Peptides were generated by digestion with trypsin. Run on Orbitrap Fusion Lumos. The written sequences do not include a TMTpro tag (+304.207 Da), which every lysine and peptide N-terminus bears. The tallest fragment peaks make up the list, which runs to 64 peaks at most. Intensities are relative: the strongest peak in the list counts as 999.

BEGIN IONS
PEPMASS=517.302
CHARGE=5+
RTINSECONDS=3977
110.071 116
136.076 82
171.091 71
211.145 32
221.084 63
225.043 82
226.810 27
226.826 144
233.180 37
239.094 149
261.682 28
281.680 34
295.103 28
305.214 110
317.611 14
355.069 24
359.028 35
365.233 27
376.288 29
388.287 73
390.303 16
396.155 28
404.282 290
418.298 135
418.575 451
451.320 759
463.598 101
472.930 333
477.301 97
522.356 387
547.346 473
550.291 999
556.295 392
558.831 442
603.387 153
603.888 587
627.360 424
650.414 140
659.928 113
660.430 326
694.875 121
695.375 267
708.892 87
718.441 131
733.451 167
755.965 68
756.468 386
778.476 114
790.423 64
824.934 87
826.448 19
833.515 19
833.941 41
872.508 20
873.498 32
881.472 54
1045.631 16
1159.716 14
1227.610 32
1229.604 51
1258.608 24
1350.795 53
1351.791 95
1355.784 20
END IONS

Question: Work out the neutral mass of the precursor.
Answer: The expression (m/z − 1.00728) × 5 evaluates to 2581.474 Da.

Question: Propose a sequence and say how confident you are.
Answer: DKTYHYYSLPLAAK
Assignment confidence: 98%

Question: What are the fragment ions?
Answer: 110.071 is Imm-H; 136.076 is Imm-Y; 261.682 is y2 2+; 305.214 is whole tag; 418.575 is b5 3+; 451.320 is y1; 472.930 is b6 3+; 477.301 is b3 2+; 522.356 is y2; 556.295 is b8 3+; 558.831 is b4 2+; 627.360 is b5 2+; 708.892 is b6 2+; 790.423 is b7 2+; 824.934 is b8-H2O 2+; 833.941 is b8 2+; 881.472 is b9-H2O 2+

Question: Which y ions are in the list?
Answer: y1 and y2.

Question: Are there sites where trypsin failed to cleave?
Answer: 1: after K2.

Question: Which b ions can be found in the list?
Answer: b3, b4, b5, b6, b7 and b8.

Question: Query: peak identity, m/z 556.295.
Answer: m/z 556.295 is identified as b8 3+, representing the first 8 residues (DKTYHYYS), charge 3+.